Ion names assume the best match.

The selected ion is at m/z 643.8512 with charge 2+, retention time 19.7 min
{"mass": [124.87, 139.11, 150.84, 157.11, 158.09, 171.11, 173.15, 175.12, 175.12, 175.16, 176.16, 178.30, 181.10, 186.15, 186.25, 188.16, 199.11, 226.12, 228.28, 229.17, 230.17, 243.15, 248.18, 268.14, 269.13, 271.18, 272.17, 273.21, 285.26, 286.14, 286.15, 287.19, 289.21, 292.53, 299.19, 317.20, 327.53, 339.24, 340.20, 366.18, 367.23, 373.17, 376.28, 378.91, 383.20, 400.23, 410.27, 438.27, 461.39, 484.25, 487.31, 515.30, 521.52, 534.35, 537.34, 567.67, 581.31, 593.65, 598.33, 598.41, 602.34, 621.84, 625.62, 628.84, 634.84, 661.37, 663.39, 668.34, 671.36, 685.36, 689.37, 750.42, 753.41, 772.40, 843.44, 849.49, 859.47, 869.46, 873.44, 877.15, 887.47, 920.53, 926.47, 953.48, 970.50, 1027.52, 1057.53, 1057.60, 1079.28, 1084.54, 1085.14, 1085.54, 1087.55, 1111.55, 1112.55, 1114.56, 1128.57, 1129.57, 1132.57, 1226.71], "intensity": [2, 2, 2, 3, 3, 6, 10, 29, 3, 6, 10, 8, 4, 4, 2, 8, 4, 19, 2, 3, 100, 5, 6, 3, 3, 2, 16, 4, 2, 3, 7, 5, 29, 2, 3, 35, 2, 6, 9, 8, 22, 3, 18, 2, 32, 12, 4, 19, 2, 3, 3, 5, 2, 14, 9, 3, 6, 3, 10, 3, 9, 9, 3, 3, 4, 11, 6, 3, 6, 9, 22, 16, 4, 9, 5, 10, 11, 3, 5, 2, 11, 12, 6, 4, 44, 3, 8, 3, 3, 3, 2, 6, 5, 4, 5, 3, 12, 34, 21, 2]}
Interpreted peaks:
  175.12 y(1)
  400.23 y(3)
  598.33 y(5)
  685.36 y(6)
  772.40 y(7)
  873.44 y(8)
  970.50 y(9)
  317.20 b(1)
  515.30 b(3)
  602.34 b(4)
  689.37 b(5)
  887.47 b(7)
  157.11 y(1)-18
  158.09 y(1)-17
  286.15 y(2)-17
  383.20 y(3)-17
  484.25 y(4)-17
  581.31 y(5)-17
  668.34 y(6)-17
  953.48 y(9)-17
  671.36 b(5)-18
  869.46 b(7)-18
  289.21 a(1)
  487.31 a(3)
  661.37 a(5)
  859.47 a(7)
  634.84 prec-18^2
  286.14 internal PTS
  373.17 internal PTSS
  230.17 intact tag
Assignment: (tmt)-SPTSSPTPQR, confident
PTMs: a TMT 6/10/11-plex tag on the N-terminus | Molecular formula: C51[13C]4H92N15[15N]O19 | Calculated mass: 1285.6829 Da | Cleavages seen: 7 of 9 | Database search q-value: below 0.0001 | Species: Mus musculus | Stretches of unproven order: P6-T7, P8-Q9
Likely co-fragmented peptide: (tmt)-HAVSEGTK(tmt), charge 2, m/z 643.88; its peaks: y(1) 376.28, b(2) 438.27, y(3) 534.35, b(3) 537.34, y(4) 663.39, y(5) 750.42, b(5) 753.41, y(6) 849.49, y(7) 920.53

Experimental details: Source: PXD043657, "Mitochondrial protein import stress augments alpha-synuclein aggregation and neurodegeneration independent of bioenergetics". The sample was sourced from Mus musculus. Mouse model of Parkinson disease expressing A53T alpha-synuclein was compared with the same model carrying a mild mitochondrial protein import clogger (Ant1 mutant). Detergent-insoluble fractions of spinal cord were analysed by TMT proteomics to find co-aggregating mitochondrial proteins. Recorded for this sample: material: spinal cord, Triton X-100 insoluble fraction; extract: 0.5% Triton X-100 insoluble fraction. The proteins were cleaved with trypsin. Measurements were performed with Orbitrap Fusion Lumos as the instrument.